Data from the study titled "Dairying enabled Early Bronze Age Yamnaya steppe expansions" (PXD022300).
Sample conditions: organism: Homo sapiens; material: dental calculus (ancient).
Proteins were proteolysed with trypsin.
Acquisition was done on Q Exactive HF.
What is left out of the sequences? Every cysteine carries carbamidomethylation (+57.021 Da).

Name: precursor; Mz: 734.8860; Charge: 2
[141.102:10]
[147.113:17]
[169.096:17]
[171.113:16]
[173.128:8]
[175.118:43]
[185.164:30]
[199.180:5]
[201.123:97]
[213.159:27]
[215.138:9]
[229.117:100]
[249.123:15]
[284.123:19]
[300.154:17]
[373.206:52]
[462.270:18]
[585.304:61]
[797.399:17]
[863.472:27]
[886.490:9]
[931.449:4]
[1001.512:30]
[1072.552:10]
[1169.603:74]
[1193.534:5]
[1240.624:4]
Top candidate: DLAPADTALLDPEK
Chance of being right: 99%
Could also be: none found
Mods: none; Formula: C64H105N15O24; Calculated monoisotopic mass: 1467.7457 Da; Explained intensity: 69%; Cleavages seen: 7 of 13; Neutral mass: 1467.757 Da
Matched peaks: 147.113 is y1; 373.206 is y3; 886.490 is y8; 1001.512 is y9; 1072.552 is y10; 1169.603 is y11; 585.304 is y11^2; 229.117 is b2; 300.154 is b3; 201.123 is a2; 141.102 is AP-CO internal; 169.096 is AP internal; 284.123 is PAD internal